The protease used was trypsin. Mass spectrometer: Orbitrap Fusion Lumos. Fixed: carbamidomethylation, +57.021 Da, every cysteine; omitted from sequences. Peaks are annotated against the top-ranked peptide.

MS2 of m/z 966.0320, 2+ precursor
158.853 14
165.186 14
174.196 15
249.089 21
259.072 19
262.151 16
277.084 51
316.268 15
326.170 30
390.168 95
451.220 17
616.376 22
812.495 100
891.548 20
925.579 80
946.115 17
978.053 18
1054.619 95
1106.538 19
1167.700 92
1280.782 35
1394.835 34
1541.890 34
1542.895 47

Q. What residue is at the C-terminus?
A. Arginine, written R.

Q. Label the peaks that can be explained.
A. 262.15 y2 +SR; 616.38 y6; 812.50 y8 +PV; 925.58 y9 +L; 1054.62 y10 +E; 1167.70 y11 +L; 1280.78 y12 +L; 1394.84 y13 +N; 1541.89 y14 +F; 277.08 b2 +M[+15.9949]E; 390.17 b3 +L; 259.07 b2-H2O; 326.17 b3-CH4SO; 249.09 a2; 1542.90 y14 iso1

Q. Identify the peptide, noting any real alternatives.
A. M[+15.9949]ELFNLLELPVLAGISR [confident, 99%]

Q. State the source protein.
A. Dihydropteroate synthase (Fjoh_3497, A5FE55), residues 204 to 220.